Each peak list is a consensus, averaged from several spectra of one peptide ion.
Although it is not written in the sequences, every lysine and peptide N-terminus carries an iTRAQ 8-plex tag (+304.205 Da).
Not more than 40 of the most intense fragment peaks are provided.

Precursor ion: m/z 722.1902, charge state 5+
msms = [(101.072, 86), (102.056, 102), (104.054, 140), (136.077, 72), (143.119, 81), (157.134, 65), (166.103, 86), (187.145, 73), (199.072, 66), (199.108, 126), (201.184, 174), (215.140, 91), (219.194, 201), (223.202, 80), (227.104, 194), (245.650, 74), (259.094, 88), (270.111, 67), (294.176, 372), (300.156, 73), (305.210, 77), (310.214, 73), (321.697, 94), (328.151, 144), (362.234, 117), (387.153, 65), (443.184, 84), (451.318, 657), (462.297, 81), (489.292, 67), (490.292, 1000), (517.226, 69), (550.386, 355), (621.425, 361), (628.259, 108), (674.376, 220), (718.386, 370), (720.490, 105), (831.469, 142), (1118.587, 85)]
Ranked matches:
1) GQPMLN(+0.98)TAIDAAEMILTLAPETN(+0.98)GQVAVK (90%)
Molecular formula: C143[13C]14H264N38[15N]2O51S2
Calculated mass: 3605.9146 Da
Share of listed intensity explained: 74%
Bond coverage: 10 of 28
Protein match: Respiratory nitrate reductase 1 alpha chain (narG, P09152)
Position in protein: 942-970
Protein's organism: Escherichia coli
Residues whose order the peaks leave open: P3-M4, N6-A8, I9-A19, P20-Q25
Matched peaks: y1 +K (451.318); y2 +V (550.386); y3 +A (621.425); y4 +V (720.490); y10++ (674.376); b1 +G (362.234); b2 +Q (490.292); b4 +PM (718.386); b5 +L (831.469); b8 +N(+0.98)TA (1118.587); a2 (462.297); LT-CO internal (187.145); PE-CO internal (199.108); LT internal (215.140); PE internal (227.104); AID internal (300.156); PET internal (328.151); DAAE internal (387.153); PETN(+0.98) internal (443.184); PETN(+0.98)GQ internal (628.259); imm Q (101.072); imm E (102.056); imm M (104.054); whole tag (305.210)

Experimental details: Organism of origin: Escherichia coli. Frag. method: HCD.